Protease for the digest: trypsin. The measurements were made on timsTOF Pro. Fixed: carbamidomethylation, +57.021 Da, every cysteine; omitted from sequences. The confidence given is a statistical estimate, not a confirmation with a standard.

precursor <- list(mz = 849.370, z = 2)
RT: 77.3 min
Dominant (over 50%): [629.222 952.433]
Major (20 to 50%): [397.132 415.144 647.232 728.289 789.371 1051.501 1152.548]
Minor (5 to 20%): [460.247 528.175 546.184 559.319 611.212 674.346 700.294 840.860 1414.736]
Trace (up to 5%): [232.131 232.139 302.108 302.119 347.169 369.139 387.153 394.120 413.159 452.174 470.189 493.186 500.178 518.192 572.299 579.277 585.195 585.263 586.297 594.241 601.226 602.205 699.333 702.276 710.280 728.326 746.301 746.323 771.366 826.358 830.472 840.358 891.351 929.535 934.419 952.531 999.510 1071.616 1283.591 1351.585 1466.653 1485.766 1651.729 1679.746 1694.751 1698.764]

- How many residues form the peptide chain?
  Length: 15 residues.

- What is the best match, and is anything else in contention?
  [-17.0265]-QTDSMTVYDDVLDGR [0.99]

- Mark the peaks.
  y2 232.139
y3 347.169
a4 387.153
internal YDD 394.120
b4-H2O 397.132
b4 415.144
y4 460.247
a5 518.192
b5-H2O 528.175
b5 546.184
y5 559.319
b6-H2O 629.222
b6 647.232
y6 674.346
b7-H2O 728.289
b7 746.301
y7-H2O 771.366
y7 789.371
precursor-H2O++ 840.358
precursor-NH3++ 840.860
b8-H2O 891.351
y8-H2O 934.419
y8 952.433
y9 1051.501
y10 1152.548
y11 1283.591
b12 1351.585

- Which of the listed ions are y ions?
  y2, y3, y4, y5, y6, y7, y8, y9, y10 and y11.

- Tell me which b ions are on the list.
  b4, b5, b6, b7 and b12.